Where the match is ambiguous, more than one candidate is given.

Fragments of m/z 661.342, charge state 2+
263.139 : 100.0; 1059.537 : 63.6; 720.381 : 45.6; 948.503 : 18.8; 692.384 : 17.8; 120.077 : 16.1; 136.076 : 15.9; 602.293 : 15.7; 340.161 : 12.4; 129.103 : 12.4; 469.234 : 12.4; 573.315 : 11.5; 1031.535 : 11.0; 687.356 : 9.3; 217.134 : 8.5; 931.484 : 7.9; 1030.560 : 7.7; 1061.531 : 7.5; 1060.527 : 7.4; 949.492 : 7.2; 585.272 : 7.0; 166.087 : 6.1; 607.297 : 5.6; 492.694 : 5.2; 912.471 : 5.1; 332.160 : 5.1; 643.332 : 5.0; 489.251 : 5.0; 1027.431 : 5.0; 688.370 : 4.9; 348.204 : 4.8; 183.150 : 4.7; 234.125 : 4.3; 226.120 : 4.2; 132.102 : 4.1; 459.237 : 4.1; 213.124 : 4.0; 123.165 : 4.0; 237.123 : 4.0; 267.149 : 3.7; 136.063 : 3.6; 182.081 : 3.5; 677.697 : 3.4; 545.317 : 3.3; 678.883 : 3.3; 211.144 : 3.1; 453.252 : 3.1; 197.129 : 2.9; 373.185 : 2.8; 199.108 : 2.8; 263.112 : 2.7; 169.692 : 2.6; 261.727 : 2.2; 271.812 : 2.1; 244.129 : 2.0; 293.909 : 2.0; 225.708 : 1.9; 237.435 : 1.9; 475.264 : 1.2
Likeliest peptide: FPQPHLPGGQPF
Confidence in the match: 99%
Calculated monoisotopic mass: 1320.6615 Da; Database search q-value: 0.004; Source protein: Protein transport protein Sec31A (SEC31A, O94979); Protein positions: 1052-1063; Species: Homo sapiens
Peaks accounted for:
263.139 : 100.0 y2+; 1059.537 : 63.6 b10+; 720.381 : 45.6 b6+; 948.503 : 18.8 ?; 692.384 : 17.8 a6+; 120.077 : 16.1 ?; 136.076 : 15.9 ?; 602.293 : 15.7 y6+; 340.161 : 12.4 int. PGGQ; 129.103 : 12.4 ?; 469.234 : 12.4 ?; 573.315 : 11.5 int. PQPHL; 1031.535 : 11.0 ?; 687.356 : 9.3 ?; 217.134 : 8.5 a2+; 931.484 : 7.9 b9+; 1030.560 : 7.7 ?; 1061.531 : 7.5 y10-NH3+ iso1; 1060.527 : 7.4 y10-NH3+; 949.492 : 7.2 y9+; 585.272 : 7.0 y6-NH3+; 166.087 : 6.1 y1+; 607.297 : 5.6 b5+; 492.694 : 5.2 ?; 912.471 : 5.1 ?; 332.160 : 5.1 ?; 643.332 : 5.0 ?; 489.251 : 5.0 ?; 1027.431 : 5.0 ?; 688.370 : 4.9 ?; 348.204 : 4.8 int. PHL; 183.150 : 4.7 int. LP-CO; 234.125 : 4.3 ?; 226.120 : 4.2 int. PQ; 132.102 : 4.1 ?; 459.237 : 4.1 ?; 213.124 : 4.0 ?; 123.165 : 4.0 ?; 237.123 : 4.0 ?; 267.149 : 3.7 ?; 136.063 : 3.6 ?; 182.081 : 3.5 ?; 677.697 : 3.4 ?; 545.317 : 3.3 ?; 678.883 : 3.3 ?; 211.144 : 3.1 int. LP; 453.252 : 3.1 ?; 197.129 : 2.9 ?; 373.185 : 2.8 b3+; 199.108 : 2.8 ?; 263.112 : 2.7 ?; 169.692 : 2.6 ?; 261.727 : 2.2 ?; 271.812 : 2.1 ?; 244.129 : 2.0 ?; 293.909 : 2.0 ?; 225.708 : 1.9 ?; 237.435 : 1.9 ?; 475.264 : 1.2 ?

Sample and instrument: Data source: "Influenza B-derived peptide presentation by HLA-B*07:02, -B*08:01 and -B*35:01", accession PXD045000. Taxon: Homo sapiens. Recorded for this sample: strain: C1R.B*35:01; material: B-lymphoblastoid cells; genotype: transfected with HLA-B*35:01; treatment: uninfected; extract: HLA class I peptides immunopurified with W6/32 antibody; fraction: pool 5. Digestion protocol: none (no protease). Acquired on Q Exactive.